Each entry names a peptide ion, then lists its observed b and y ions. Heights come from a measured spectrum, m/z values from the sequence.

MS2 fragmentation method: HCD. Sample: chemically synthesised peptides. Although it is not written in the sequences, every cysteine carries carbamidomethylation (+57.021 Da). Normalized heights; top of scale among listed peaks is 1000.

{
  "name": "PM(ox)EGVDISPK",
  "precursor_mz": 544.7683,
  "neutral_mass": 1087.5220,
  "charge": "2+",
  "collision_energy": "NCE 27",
  "productMz": [991.477, 844.441, 758.339, 715.398, 645.255, 559.309, 496.242, 444.282, 374.138, 331.198, 245.095, 244.166, 147.113],
  "intensity": [314, 675, 96, 297, 597, 134, 237, 713, 201, 302, 556, 1000, 269],
  "assignment": ["y9", "y8", "b7", "y7", "b6", "y5", "y9^2", "y4", "b3", "y3", "b2", "y2", "y1"]
}

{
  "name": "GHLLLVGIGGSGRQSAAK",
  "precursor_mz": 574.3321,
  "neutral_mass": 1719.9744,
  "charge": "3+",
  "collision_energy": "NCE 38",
  "productMz": [1187.649, 1088.581, 1031.559, 918.475, 861.454, 690.430, 650.870, 594.328, 544.794, 534.340, 459.741, 421.256, 308.172, 218.150, 195.088, 147.113],
  "intensity": [151, 341, 46, 496, 148, 36, 32, 166, 143, 120, 96, 161, 607, 109, 1000, 380],
  "assignment": ["y13", "y12", "y11", "y10", "y9", "b7", "y14^2", "y13^2", "y12^2", "b5", "y10^2", "b4", "b3", "y2", "b2", "y1"]
}

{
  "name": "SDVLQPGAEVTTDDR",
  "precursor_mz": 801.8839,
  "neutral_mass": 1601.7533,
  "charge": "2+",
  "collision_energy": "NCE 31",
  "productMz": [1301.633, 1188.549, 1060.491, 963.438, 906.416, 835.379, 758.368, 706.337, 640.330, 607.268, 543.277, 530.749, 506.221, 415.219, 405.173, 302.135, 290.146, 203.066, 175.119],
  "intensity": [25, 53, 1000, 66, 19, 38, 3, 59, 4, 53, 30, 56, 18, 128, 15, 541, 142, 71, 88],
  "assignment": ["y12", "y11", "y10", "y9", "y8", "y7", "y14^2", "y6", "b6", "y5", "b5", "y10^2", "y4", "b4", "y3", "b3", "y2", "b2", "y1"]
}

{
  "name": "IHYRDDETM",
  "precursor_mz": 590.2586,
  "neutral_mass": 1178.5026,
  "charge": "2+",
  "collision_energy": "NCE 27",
  "productMz": [1066.426, 1030.459, 929.367, 800.369, 766.304, 685.342, 533.717, 515.733, 465.209, 414.214, 400.688, 251.150, 251.106, 150.058],
  "intensity": [61, 161, 1000, 87, 68, 105, 965, 384, 214, 45, 77, 418, 157, 192],
  "assignment": ["y8", "b8", "y7", "b6", "y6", "b5", "y8^2", "b8^2", "b7^2", "b3", "b6^2", "b2", "y2", "y1"]
}

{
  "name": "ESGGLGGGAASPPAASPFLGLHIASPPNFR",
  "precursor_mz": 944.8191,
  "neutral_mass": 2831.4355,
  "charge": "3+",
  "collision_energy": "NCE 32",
  "productMz": [1989.070, 1892.018, 1794.965, 1723.928, 1652.891, 1565.859, 1468.806, 1321.738, 1208.653, 1195.124, 1180.559, 1166.614, 1151.632, 1138.103, 1109.592, 1074.073, 1038.555, 1038.548, 995.039, 946.513, 941.432, 901.489, 897.986, 862.468, 844.380, 826.949, 788.405, 783.433, 757.348, 717.368, 686.310, 661.372, 630.336, 615.273, 604.830, 558.252, 533.283, 519.778, 501.230, 444.209, 436.230, 331.125, 322.187, 274.103, 217.082, 175.119],
  "intensity": [13, 33, 14, 20, 50, 131, 13, 28, 112, 24, 3, 11, 26, 11, 18, 44, 246, 246, 1000, 136, 3, 112, 22, 34, 29, 60, 198, 113, 29, 123, 36, 16, 259, 15, 8, 14, 26, 31, 13, 35, 4, 51, 10, 7, 10, 25],
  "assignment": ["y19", "y18", "y17", "y16", "y15", "y14", "y13", "y12", "y11", "y25^2", "b15", "y24^2", "y10", "y23^2", "y22^2", "y21^2", "y20^2", "y9", "y19^2", "y18^2", "b12", "y8", "y17^2", "y16^2", "b11", "y15^2", "y7", "y14^2", "b10", "y6", "b9", "y12^2", "y5", "b8", "y11^2", "b7", "y4", "y9^2", "b6", "b5", "y3", "b4", "y2", "b3", "b2", "y1"]
}

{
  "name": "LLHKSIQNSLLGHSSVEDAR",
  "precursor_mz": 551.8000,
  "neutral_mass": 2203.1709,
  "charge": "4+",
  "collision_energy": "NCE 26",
  "productMz": [1070.522, 957.438, 920.979, 856.932, 813.416, 763.358, 756.874, 697.703, 692.844, 676.326, 660.008, 653.681, 652.888, 635.823, 624.377, 615.339, 614.322, 592.307, 589.294, 567.835, 539.302, 535.765, 511.293, 510.291, 504.918, 490.226, 481.281, 479.223, 467.777, 450.712, 410.756, 364.234, 361.183, 346.726, 246.156, 227.175, 175.119],
  "intensity": [21, 65, 43, 85, 23, 252, 27, 142, 284, 165, 1000, 120, 23, 254, 23, 23, 173, 190, 82, 61, 47, 226, 84, 50, 14, 131, 149, 84, 15, 72, 71, 55, 17, 21, 443, 161, 26],
  "assignment": ["y10", "y9", "y17^2", "y16^2", "y15^2", "y7", "y14^2", "y19^3", "y13^2", "y6", "y18^3", "b18^3", "b12^2", "y12^2", "b11^2", "b17^3", "y17^3", "y11^2", "y5", "b10^2", "b15^3", "y10^2", "b9^2", "b14^3", "y14^3", "y4", "b13^3", "y9^2", "b8^2", "y8^2", "b7^2", "b3", "y3", "b6^2", "y2", "b2", "y1"]
}